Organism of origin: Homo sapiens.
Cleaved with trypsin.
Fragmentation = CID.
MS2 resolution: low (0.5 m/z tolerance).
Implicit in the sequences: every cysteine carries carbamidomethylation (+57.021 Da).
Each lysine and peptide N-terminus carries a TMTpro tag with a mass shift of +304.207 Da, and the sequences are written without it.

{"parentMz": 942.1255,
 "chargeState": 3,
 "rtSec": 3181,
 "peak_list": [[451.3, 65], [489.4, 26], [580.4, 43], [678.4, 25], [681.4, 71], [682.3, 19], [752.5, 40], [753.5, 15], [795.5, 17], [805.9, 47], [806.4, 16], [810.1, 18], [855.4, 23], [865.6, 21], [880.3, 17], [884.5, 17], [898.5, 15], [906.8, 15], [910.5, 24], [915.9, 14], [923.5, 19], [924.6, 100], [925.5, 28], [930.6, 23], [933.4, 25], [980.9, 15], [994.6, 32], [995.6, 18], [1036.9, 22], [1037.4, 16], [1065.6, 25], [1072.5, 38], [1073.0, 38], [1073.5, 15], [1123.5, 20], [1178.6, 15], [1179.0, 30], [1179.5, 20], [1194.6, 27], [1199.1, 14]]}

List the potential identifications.
ASASSSGAAAEDSSAM[+15.9949]EELATEK (99%)

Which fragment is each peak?
451.3 y1, 580.4 y2, 681.4 y3, 682.3 y3+i, 752.5 y4, 753.5 y4+i, 795.5 b6, 865.6 y5, 915.9 y14²⁺ or b17²⁺, 923.5 b8, 994.6 y6, 995.6 y6+i, 1036.9 b19²⁺, 1065.6 b10, 1072.5 b20²⁺, 1178.6 b22-H2O²⁺, 1194.6 b11